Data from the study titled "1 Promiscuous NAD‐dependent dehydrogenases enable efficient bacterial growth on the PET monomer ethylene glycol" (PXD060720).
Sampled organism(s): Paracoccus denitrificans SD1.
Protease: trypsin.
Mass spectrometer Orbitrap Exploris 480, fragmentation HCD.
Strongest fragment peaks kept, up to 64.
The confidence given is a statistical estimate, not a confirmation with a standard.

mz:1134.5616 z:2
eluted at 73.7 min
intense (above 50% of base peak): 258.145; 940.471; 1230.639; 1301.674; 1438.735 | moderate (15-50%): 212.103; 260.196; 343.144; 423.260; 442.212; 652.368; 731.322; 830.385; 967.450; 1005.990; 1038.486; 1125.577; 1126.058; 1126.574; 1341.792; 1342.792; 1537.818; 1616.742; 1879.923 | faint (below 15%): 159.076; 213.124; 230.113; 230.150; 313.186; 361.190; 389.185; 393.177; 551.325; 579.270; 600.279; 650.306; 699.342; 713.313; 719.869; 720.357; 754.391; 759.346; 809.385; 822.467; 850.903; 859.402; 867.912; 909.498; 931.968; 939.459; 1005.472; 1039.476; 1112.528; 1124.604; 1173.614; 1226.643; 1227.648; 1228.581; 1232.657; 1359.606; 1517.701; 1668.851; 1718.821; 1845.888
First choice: TGVMPNMVHAGTYSAVTQYLK
Confidence: 99%
Could also be: nothing close
Mods: none; Bonds covered: 16 of 20; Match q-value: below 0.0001; From protein: Amino acid/amide ABC transporter substrate-binding protein, HAAT family (Pden_1717, A1B2S0); Protein positions: 295-315; Taxon: Paracoccus denitrificans; Measured neutral mass: 2267.109 Da
Peak annotations: 940.471 [y17++] | 1438.735 [y13+] | 258.145 [b3+] | 1230.639 [y11+] | 1301.674 [y12+] | 1005.990 [y18++] | 652.368 [y5+] | 1879.923 [y17+] | 423.260 [y3+] | 1038.486 [b10+] | 967.450 [b9+] | 343.144 [internal MPN] | 830.385 [b8+] | 260.196 [y2+] | 1126.058 [parent-NH3++] | 1616.742 [b16+] | 1537.818 [y14+] | 442.212 [internal VMPN] | 212.103 [internal PN] | 731.322 [b7+] | 719.869 [y13++] | 579.270 [internal PNMVH] | 909.498 [y8+] | 230.113 [internal TQ] | 650.306 [internal PNMVHA] | 931.968 [y17-NH3++] | 389.185 [b4+] | 600.279 [b6+] | 1517.701 [b15+] | 393.177 [internal TQY] | 361.190 [a4+] | 1845.888 [b18+] | 551.325 [y4+] | 859.402 [b17++] | 850.903 [b17-NH3++] | 1668.851 [y15+] | 159.076 [b2+] | 1173.614 [y10+] | 713.313 [b7-H2O+] | 939.459 [a9+] | 1359.606 [b13+] | 759.346 [b15++] | 230.150 [a3+] | 822.467 [y7+]